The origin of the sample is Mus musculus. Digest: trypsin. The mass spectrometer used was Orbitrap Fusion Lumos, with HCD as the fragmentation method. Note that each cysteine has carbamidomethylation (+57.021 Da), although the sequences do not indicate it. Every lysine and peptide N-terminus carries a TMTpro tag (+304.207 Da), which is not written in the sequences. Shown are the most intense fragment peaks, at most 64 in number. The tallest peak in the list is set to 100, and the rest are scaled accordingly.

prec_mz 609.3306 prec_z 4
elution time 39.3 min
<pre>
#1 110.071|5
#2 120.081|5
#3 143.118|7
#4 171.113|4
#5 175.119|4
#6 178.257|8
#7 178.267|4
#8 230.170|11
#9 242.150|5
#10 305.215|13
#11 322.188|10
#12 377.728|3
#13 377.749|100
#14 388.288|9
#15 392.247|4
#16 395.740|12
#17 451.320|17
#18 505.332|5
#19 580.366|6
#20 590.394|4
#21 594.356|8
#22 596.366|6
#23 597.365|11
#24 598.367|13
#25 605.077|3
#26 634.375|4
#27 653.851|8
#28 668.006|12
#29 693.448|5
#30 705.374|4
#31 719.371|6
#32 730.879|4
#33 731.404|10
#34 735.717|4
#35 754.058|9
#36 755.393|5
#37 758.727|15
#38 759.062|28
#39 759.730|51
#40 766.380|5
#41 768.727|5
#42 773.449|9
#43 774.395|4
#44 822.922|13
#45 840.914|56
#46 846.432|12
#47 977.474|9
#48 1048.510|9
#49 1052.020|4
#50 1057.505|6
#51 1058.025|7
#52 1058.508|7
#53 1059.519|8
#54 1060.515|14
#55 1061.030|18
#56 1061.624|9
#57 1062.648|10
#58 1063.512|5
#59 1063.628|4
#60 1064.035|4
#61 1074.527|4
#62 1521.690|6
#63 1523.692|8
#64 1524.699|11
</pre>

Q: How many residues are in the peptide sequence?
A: The peptide is 17 residues long.

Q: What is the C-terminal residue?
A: Lysine [K].

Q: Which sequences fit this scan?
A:
1. SLERPSSSASMAGDFRK - 99%

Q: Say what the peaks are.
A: y1 at 451.32 | y3²⁺ at 377.75 | y11²⁺ at 730.88 | y12²⁺ at 774.40 | y13²⁺ at 822.92 | b1 at 392.25 | b2 at 505.33 | b3 at 634.38 | b4²⁺ at 395.74 | b10²⁺ at 653.85 | b11²⁺ at 719.37 | b14²⁺ at 840.91 | y2-NH3 at 590.39 | b4-NH3 at 773.45 | parent-NH3⁴⁺ at 605.08 | immonium F at 120.08 | intact tag at 305.22